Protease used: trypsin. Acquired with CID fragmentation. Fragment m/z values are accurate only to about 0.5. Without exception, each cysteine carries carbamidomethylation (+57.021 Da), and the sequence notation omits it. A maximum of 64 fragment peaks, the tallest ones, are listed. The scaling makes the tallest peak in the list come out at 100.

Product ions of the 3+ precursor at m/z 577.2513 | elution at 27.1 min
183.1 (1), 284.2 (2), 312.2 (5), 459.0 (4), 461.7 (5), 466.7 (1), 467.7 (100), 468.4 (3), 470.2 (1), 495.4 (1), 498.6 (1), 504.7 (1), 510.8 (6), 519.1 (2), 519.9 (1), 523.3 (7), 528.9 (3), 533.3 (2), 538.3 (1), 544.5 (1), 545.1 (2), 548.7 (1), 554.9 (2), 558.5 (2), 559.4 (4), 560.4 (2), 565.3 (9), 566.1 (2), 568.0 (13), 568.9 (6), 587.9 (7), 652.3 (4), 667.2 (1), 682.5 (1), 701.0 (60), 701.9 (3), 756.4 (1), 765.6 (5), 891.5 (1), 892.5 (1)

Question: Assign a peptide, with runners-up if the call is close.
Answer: EAEPEEEEEEEKPR, probability 99%

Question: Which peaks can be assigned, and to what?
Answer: 467.7 is y11+++ | 701.0 is y11++ | 523.3 is y8++ | 587.9 is y9++ | 510.8 is y12+++ | 765.6 is y12++ | 312.2 is b3-H2O | 459.0 is y7++ | 652.3 is y10++

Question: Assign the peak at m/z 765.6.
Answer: The ion y12++ accounts for m/z 765.6: the last 12 residues (EPEEEEEEEKPR), charge 2+.

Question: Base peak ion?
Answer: The peak at m/z 467.7 is the ion y11+++, which here means the last 11 residues (PEEEEEEEKPR), charge 3+.

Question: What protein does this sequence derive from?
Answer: Elongation factor 1-gamma (A0A8W8I0T1), residues 245 to 258; number of other genes with the same peptide: 3.

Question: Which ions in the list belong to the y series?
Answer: y7, y8, y9, y10, y11 and y12.